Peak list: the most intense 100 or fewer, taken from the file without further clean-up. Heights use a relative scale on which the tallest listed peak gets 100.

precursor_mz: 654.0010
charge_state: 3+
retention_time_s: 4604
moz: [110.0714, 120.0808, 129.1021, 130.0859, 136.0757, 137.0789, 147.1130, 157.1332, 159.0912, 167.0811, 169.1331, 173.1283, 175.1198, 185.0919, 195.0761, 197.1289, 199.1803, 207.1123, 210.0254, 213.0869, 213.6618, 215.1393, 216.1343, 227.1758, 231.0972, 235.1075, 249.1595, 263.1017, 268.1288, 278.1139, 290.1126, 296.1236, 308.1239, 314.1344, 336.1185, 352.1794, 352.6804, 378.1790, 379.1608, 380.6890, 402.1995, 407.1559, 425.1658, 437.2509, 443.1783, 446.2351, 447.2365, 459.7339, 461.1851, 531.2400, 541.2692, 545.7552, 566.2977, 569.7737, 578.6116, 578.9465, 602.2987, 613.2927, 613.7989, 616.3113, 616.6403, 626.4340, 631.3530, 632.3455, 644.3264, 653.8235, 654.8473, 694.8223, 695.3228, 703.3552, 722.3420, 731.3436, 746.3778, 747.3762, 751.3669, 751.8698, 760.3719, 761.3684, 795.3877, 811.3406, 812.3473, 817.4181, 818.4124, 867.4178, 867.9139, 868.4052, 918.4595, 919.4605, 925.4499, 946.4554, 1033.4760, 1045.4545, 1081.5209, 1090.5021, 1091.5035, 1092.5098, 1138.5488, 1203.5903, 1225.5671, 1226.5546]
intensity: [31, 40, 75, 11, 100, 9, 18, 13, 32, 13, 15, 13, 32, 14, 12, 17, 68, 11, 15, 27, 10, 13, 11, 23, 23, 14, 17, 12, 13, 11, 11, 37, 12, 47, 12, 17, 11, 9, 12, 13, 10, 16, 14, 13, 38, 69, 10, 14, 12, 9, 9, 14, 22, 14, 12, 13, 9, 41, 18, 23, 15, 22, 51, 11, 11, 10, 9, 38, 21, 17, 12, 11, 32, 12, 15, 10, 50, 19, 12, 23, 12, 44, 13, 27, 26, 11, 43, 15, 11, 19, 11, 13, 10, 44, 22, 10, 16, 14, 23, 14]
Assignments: 175.1198 (y1), 437.2509 (y3), 566.2977 (y4), 703.3552 (y5), 352.1794 (y5++), 760.3719 (y6), 380.6890 (y6++), 946.4554 (y7), 1033.4760 (y8), 1090.5021 (y9), 545.7552 (y9++), 1203.5903 (y10), 602.2987 (y10++), 731.3436 (y12++), 795.3877 (y13++), 867.4178 (y15++), 578.6116 (y15+++), 616.3113 (y16+++), 227.1758 (b2), 722.3420 (y12-H2O++), 199.1803 (a2), 402.1995 (internal-GSKE), 110.0714 (imm(H)), 136.0757 (imm(Y)), 159.0912 (imm(W)), 137.0789 (imm(Y) iso1), 352.6804 (y5++ iso1), 578.9465 (y15+++ iso1), 616.6403 (y16+++ iso1), 761.3684 (y6 iso1), 867.9139 (y15++ iso1), 1091.5035 (y9 iso1), 1092.5098 (y9 iso2)
Proposed peptide: LLGSKEEIGSWGHEYVR
Estimated confidence: near certain, 99%
Lower-ranked matches: n/a
Molecular formula: C88H134N24O27; Calculated mass: 1958.9850 Da; Intensity explained: 37%; Bond coverage: 13 of 16; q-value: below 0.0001; From protein: RPN1 N-terminal domain-containing protein (DPMN_010339, A0A9D4S0V8); Order not shown by the fragments: G3-S4, Y15-V16

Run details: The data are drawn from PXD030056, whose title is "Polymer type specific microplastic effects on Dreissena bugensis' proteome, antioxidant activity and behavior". The sample material stems from Dreissena rostriformis bugensis. Experimental condition: material: digestive gland. Proteins were digested with trypsin. Note that the instrument was Q Exactive HF-X.